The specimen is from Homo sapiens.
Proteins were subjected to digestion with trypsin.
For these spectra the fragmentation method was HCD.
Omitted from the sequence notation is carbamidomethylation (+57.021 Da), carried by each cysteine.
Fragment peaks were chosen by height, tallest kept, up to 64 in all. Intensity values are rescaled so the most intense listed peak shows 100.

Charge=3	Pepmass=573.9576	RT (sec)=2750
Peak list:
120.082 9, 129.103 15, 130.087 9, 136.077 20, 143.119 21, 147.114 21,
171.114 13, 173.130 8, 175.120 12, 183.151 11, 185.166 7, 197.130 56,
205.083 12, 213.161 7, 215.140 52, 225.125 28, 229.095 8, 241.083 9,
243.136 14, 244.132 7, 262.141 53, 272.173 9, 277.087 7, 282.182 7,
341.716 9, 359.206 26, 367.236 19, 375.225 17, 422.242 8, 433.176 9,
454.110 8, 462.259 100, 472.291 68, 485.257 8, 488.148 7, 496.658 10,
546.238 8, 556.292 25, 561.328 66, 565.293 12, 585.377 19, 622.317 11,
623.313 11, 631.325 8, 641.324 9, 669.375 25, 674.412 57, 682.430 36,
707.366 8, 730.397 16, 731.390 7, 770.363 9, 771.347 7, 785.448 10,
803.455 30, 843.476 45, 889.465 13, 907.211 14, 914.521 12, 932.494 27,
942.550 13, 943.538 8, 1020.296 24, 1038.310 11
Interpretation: ELGLNNM[+15.9949]EELVSIDK, probability 99%
Chemical formula: C72H122N18O28S
Calculated mass: 1718.8397 Da
Bonds covered: 10 of 14
Protein's organism: Homo sapiens
Ions assigned: y_1-H2O 129.103; y_1-NH3 130.087; int. LG-CO 143.119; y_1 147.114; int. LG 171.114; int. LV-CO 185.166; int. LV 213.161; a_2 215.140; b_2-H2O 225.125; int. NN 229.095; b_2 243.136; y_2-H2O 244.132; y_2 262.141; int. M[+15.9949]E 277.087; y_3 375.225; y_4 462.259; y_5 561.328; b_6-H2O 623.313; b_6 641.324; y_6 674.412; y_7-H2O 785.448; y_7 803.455; y_8 932.494